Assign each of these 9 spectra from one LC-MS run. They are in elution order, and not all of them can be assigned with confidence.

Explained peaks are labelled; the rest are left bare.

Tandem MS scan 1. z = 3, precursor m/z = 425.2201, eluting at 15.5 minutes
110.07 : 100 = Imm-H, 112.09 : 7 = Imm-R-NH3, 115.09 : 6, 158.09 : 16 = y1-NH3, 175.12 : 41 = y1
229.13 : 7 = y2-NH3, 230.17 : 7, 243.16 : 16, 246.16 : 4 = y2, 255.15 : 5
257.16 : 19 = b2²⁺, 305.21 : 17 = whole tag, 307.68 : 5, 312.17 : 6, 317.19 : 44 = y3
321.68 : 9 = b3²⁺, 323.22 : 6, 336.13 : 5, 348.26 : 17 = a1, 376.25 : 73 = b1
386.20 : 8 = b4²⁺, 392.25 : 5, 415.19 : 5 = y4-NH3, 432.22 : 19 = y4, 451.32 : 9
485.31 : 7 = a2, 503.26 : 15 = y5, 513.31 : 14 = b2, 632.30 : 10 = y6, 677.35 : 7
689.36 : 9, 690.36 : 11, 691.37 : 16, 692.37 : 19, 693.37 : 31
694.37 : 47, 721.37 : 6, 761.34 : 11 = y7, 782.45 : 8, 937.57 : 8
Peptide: (tmtpro)-AHEEAN(deam)AAR (confidence 0.99)
Mods: a TMTpro tag on the N-terminus and deamidation on N6; Error: +0.1 ppm; Bond coverage: 8 of 8

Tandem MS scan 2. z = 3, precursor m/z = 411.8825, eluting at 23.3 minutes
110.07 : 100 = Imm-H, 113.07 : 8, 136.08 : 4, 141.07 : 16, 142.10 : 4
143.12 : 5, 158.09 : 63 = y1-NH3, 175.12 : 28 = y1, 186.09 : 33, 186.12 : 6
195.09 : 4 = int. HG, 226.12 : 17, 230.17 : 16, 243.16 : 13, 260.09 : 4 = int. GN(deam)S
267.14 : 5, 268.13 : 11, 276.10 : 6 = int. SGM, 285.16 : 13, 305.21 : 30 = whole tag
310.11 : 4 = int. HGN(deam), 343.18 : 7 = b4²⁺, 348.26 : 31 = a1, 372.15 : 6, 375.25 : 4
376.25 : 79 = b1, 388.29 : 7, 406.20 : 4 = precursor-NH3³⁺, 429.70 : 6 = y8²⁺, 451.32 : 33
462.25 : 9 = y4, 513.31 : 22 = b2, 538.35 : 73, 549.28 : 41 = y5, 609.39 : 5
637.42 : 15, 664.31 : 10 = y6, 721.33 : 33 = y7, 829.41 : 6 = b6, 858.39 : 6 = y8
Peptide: (tmtpro)-AHGN(deam)SGMVR (confidence 0.99)
Mods: a TMTpro tag on the N-terminus and deamidation on N4; Error: +0.0 ppm; Bond coverage: 7 of 8

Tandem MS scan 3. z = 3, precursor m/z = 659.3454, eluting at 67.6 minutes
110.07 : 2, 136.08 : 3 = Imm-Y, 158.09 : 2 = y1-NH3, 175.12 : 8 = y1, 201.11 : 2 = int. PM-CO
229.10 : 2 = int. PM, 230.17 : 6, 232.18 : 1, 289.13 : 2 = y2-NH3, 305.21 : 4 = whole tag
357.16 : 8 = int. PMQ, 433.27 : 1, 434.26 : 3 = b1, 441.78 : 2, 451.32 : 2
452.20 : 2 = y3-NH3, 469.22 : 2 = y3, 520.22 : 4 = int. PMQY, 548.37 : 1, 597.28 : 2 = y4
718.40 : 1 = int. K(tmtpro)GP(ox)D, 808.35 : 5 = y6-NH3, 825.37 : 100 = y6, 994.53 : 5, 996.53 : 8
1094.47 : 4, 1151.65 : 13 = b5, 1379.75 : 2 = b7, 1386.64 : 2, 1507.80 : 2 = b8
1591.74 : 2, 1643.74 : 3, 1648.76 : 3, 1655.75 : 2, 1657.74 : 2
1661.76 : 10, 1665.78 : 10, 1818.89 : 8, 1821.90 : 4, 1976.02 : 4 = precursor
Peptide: (tmtpro)-EK(tmtpro)GP(ox)DPMQYMR (confidence 0.60)

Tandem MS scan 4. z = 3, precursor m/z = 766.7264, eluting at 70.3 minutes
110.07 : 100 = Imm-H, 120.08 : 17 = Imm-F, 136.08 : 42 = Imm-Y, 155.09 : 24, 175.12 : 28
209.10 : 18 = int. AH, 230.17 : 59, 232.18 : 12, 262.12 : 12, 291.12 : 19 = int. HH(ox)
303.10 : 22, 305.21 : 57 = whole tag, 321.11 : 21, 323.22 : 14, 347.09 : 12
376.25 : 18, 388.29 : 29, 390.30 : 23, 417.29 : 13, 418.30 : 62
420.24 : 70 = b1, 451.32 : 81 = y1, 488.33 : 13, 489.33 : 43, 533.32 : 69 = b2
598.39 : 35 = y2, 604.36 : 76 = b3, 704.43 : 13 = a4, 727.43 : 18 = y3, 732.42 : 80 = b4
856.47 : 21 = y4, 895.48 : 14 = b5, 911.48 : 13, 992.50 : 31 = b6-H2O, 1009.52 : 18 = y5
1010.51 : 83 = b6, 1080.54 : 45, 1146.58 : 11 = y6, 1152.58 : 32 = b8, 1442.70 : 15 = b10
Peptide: (tmtpro)-DLAQYDAAHH(ox)EEFK(tmtpro) (confidence 0.70)

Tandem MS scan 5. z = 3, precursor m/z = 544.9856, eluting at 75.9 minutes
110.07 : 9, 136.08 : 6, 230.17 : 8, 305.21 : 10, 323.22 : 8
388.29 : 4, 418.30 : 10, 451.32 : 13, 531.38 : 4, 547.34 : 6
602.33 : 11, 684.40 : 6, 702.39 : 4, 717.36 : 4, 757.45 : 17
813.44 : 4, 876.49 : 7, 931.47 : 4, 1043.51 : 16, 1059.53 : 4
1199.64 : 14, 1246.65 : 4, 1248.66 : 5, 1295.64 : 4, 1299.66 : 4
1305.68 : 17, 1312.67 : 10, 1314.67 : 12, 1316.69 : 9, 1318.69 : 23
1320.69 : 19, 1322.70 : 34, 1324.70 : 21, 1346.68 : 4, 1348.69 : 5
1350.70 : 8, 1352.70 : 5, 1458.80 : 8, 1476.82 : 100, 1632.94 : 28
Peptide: none found

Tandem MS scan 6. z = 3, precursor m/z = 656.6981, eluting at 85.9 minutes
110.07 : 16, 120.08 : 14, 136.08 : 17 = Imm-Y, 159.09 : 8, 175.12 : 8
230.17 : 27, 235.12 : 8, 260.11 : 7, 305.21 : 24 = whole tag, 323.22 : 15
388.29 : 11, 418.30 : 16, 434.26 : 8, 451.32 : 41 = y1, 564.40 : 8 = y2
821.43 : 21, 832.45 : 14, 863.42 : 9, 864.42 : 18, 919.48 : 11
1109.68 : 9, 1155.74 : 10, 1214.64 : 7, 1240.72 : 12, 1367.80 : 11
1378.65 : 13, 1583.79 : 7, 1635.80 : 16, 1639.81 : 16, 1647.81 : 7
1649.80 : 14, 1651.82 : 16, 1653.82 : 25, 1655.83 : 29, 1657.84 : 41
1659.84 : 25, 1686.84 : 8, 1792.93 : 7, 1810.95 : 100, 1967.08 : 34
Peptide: (tmtpro)-YEVEETEVVIK(tmtpro), carrying a sodium ion in place of a proton (+21.982 Da) at an undetermined site (confidence 0.40)

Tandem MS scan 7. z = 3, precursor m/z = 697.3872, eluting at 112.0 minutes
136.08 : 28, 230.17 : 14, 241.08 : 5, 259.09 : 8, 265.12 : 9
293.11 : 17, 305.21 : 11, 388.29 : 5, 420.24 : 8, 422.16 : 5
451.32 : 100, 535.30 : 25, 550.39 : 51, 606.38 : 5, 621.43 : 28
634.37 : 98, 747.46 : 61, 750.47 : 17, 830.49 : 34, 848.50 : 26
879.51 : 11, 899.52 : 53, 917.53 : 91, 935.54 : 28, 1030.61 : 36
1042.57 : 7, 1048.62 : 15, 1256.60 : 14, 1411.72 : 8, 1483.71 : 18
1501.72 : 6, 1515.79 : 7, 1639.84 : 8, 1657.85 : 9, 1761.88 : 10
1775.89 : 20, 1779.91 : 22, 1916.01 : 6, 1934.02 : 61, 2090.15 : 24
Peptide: unknown

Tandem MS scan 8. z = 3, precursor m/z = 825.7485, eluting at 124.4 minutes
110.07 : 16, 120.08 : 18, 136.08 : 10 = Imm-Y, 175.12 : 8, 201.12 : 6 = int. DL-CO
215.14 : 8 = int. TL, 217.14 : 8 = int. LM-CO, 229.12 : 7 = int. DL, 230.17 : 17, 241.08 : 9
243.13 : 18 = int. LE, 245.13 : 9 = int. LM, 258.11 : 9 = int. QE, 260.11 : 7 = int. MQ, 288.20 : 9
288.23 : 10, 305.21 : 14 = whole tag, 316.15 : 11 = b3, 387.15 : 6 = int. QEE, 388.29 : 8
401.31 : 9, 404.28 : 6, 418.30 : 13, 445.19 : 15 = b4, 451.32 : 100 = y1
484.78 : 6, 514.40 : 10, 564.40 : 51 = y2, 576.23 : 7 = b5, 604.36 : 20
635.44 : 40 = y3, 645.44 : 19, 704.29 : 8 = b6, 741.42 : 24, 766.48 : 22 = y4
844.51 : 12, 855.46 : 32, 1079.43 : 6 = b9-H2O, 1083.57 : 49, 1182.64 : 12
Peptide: SDLEMQYETLQEELMALK(tmtpro) (confidence 0.90)
Mods: a TMTpro tag on K18; Error: -0.3 ppm; Bond coverage: 8 of 17

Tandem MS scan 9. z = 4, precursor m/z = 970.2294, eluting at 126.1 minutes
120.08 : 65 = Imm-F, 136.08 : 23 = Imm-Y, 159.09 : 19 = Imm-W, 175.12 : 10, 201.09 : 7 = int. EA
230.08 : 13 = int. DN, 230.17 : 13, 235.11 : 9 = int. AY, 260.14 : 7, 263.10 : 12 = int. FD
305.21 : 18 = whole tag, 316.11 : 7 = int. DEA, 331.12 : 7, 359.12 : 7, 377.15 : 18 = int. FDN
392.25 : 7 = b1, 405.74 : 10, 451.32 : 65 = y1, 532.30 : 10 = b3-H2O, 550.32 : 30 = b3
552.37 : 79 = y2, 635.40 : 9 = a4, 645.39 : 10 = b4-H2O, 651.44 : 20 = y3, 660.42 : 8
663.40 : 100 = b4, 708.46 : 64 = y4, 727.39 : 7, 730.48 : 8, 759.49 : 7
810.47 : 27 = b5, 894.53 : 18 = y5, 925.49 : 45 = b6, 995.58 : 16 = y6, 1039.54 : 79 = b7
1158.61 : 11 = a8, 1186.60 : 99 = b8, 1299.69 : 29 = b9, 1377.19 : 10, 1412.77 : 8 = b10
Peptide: (tmtpro)-SGTIFDNFLITN(deam)DEAYAEEFGNETWGVTK(tmtpro) (confidence 0.45) or (tmtpro)-SGTIFDNFLITNDEAYAEEFGN(deam)ETWGVTK(tmtpro) (confidence 0.40)
These differ only in where the modification sits.

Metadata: Derived from Mus musculus. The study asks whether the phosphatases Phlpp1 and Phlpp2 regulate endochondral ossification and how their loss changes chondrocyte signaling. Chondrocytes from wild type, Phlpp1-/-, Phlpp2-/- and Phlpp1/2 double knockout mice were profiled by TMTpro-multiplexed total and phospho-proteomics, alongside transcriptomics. The sample: material: chondrocytes; extract: total protein (unenriched); fraction: 05. Proteolytic enzyme: trypsin. Mass spectrometer used: Orbitrap Fusion Lumos.